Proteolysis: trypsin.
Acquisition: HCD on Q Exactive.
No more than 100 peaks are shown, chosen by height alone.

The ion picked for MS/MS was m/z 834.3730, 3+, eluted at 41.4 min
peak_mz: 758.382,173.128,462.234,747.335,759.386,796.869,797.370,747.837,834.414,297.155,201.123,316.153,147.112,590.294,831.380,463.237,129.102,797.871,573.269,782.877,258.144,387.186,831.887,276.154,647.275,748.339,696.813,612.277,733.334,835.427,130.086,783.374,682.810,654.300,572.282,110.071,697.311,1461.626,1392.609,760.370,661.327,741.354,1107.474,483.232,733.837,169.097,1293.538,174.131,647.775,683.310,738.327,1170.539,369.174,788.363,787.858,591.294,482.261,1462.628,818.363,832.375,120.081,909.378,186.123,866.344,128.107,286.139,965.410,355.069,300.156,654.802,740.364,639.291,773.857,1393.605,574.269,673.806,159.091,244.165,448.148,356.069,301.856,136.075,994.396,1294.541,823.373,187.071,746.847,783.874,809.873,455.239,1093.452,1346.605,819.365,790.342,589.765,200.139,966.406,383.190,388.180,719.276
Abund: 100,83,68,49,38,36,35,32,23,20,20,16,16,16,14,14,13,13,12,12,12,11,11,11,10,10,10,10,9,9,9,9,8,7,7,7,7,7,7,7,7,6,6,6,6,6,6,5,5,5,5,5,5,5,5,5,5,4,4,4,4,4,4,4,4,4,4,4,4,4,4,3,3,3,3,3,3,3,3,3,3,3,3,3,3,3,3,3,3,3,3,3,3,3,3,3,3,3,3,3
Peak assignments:
  147.112 y1 +K
  276.154 y2 +E
  462.234 y3 +W
  590.294 y4 +Q
  661.327 y5 +A
  758.382 y6 +P
  909.378 y7 +C(triox)
  201.123 b2 +TV
  316.153 b3 +D
  387.186 b4 +A
  1170.539 b10
  654.300 b11^2 +H
  682.810 b12^2 +G
  747.335 b13^2 +E
  796.869 b14^2 +V
  129.102 y1-H2O
  130.086 y1-NH3
  258.144 y2-H2O
  572.282 y4-H2O
  573.269 y4-NH3
  740.364 y6-H2O
  741.354 y6-NH3
  369.174 b4-H2O
  482.261 b5-H2O
  1346.605 b12-H2O
  673.806 b12-H2O^2
  738.327 b13-H2O^2
  787.858 b14-H2O^2
  788.363 b14-NH3^2
  173.128 a2
  169.097 int PA
  187.071 int DA
  286.139 int VDA
  297.155 int PAQ
  300.156 int DAL
  448.148 int C(triox)PAQ
  483.232 int PAQW
  612.277 int PAQWE
  110.071 imm H
  120.081 imm F
  159.091 imm W
  174.131 a2+i
  463.237 y3+i
  574.269 y4-NH3+i
  591.294 y4+i
  654.802 b11^2+i
  683.310 b12^2+i
  747.837 b13^2+i
  748.339 b13^2+2i
  759.386 y6+i
  797.370 b14^2+i
  797.871 b14^2+2i
Best hit: TVDALQFHEEHGEVC(triox)PAQWEK
Posterior probability: 0.90
Modified residues: trioxidation on C15
Calculated mass: 2500.0965 Da
Cleavages seen: 14 of 20
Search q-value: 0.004
Neutral mass: 2500.097 Da
Order not fixed by the main ion series: T1-V2, L5-E10